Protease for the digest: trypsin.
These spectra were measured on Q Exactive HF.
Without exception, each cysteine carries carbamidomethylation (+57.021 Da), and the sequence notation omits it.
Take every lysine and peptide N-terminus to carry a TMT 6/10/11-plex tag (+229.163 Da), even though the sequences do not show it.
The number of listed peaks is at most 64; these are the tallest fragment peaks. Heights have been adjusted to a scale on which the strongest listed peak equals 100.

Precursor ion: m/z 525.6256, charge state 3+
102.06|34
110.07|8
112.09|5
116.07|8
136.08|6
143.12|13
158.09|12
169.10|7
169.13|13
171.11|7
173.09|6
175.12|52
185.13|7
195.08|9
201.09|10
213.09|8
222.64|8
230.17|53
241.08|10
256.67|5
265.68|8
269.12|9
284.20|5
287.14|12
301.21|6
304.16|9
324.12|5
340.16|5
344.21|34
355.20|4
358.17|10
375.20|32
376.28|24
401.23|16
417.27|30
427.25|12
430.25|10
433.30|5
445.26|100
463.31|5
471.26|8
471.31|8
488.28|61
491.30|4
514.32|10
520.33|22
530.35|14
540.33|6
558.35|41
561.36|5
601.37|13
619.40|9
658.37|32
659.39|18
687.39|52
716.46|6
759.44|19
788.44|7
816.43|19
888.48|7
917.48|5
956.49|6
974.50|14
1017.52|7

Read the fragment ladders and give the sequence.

The neutral mass calculated from the precursor m/z 525.6256 and charge 3+ is 1573.855 Da.

y series from the C-terminal end, starting value H2O + H+ (19.018):
y1 175.12: +156.10 = R
y2 304.16: +129.04 = E
y3 375.20: +71.04 = A
y4 488.28: +113.08 = L/I
y5 601.37: +113.09 = L/I
y7 759.44: +158.07 = a mass that would fit A + S, or G + T
y8 888.48: +129.04 = E
y9 1017.52: +129.04 = E
Spacing between the final y ion and MH+: 557.34 = a stretch of undetermined residues

Reading from the N-terminal end, the b series starts at a proton (1.007):
b1 344.21: +343.20 = N with the terminal +229.16
b2 445.26: +101.05 = T
b3 558.35: +113.09 = L/I
b4 687.39: +129.04 = E
b5 816.43: +129.04 = E
b6 917.48: +101.05 = T
b7 974.50: +57.02 = G

Calculated mass 1573.851 Da; matched peptide NTIEETGILAER. These steps cannot tell L from I.

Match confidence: 99%
Assigned peaks: y1 175.12; y2 304.16; y3 375.20; y4 488.28; y5 601.37; y7 759.44; y8 888.48; y9 1017.52; b1 344.21; b2 445.26; b3 558.35; b4 687.39; b5 816.43; b6 917.48; b7 974.50; y1-NH3 158.09; y2-NH3 287.14; y3-NH3 358.17; y4-NH3 471.26; b2-H2O 427.25; b3-H2O 540.33; b7-H2O 956.49; a2 417.27; a3 530.35; a4 659.39; a5 788.44; internal GI-CO 143.12; internal GI 171.11; internal AE-CO 173.09; internal LA 185.13; internal AE 201.09; internal GIL 284.20; immonium E 102.06; immonium R-NH3 112.09; whole tag 230.17